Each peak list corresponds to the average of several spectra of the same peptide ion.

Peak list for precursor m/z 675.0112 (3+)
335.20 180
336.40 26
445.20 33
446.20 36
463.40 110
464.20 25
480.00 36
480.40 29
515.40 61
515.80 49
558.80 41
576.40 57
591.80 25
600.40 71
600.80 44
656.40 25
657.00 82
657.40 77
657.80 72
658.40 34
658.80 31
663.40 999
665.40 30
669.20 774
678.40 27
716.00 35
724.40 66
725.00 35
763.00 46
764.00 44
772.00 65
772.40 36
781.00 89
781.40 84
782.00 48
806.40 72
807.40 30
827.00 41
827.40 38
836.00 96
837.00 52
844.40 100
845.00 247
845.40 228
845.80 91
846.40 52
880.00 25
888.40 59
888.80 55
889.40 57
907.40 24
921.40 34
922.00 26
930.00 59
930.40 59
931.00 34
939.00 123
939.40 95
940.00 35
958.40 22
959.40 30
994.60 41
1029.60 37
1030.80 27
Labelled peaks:
335.20: y(3) +STK
463.40: y(4) +Q
576.40: y(5) +L
806.40: y(7) +ET
907.40: y(8) +T
994.60: y(9) +S
958.40: b(9)
1029.60: b(10) +A
781.00: b(15)^2+
845.00: b(16)^2+ +Q
939.00: b(18)^2+ +ST
836.00: b(16)-H2O^2+
669.20: p-H2O^3+
464.20: y(4) isotope
807.40: y(7) isotope
Ranking:
* SESLNKEVAASTETLQSTK 99%
Modifications: none
Chemical formula: C83H143N23O35
Theoretical neutral mass: 2022.0117 Da
Share of listed intensity explained: 36%
Bond coverage: 8 of 18
Stretches of unproven order: S1-A9, E13-T14, S17-T18

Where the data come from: Organism: Danio rerio. Fragmentation = CID. Fragment masses are of low resolution, good to about 0.5 m/z.